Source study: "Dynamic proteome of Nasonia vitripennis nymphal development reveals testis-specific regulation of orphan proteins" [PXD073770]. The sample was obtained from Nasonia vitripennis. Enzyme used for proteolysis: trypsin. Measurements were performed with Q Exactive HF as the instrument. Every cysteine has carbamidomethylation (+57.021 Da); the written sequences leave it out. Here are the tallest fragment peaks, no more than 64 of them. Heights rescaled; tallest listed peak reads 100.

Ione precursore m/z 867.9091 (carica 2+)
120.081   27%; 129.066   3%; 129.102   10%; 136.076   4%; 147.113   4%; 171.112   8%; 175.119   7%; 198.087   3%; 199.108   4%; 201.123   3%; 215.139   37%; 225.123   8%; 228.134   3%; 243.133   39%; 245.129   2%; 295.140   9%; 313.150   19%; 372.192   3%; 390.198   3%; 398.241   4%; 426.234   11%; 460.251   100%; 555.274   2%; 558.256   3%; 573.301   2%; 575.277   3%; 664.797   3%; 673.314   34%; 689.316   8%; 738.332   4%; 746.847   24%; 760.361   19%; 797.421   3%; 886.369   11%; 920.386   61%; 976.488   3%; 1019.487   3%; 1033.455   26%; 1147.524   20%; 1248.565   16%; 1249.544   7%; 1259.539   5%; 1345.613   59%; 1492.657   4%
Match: EIFPTNICANDPSTR
Estimated probability: 0.99
Modifications: only the fixed ones; Formula: C73H115N21O26S; Calculated mass: 1733.8043 Da; Mass error: -0.4 ppm; Intensity explained: 90%; Bond coverage: 11 of 14; Protein: chymotrypsin (A0A7M7TDD7); Organism: Nasonia vitripennis; Precursor neutral mass: 1733.804 Da
Annotated peaks: 175.119 -> y1, 460.251 -> y4, 575.277 -> y5, 689.316 -> y6, 760.361 -> y7, 920.386 -> y8, 1033.455 -> y9, 1147.524 -> y10, 1248.565 -> y11, 1345.613 -> y12, 673.314 -> y12^2, 1492.657 -> y13, 746.847 -> y13^2, 243.133 -> b2, 390.198 -> b3, 558.256 -> y5-17, 664.797 -> y12-17^2, 738.332 -> y13-17^2, 225.123 -> b2-18, 372.192 -> b3-18, 797.421 -> b7-18, 215.139 -> a2, 171.112 -> internal PT-28, 199.108 -> internal PT, 228.134 -> internal NI, 245.129 -> internal FP, 295.140 -> internal PTN-18, 313.150 -> internal PTN, 426.234 -> internal PTNI, 120.081 -> immonium F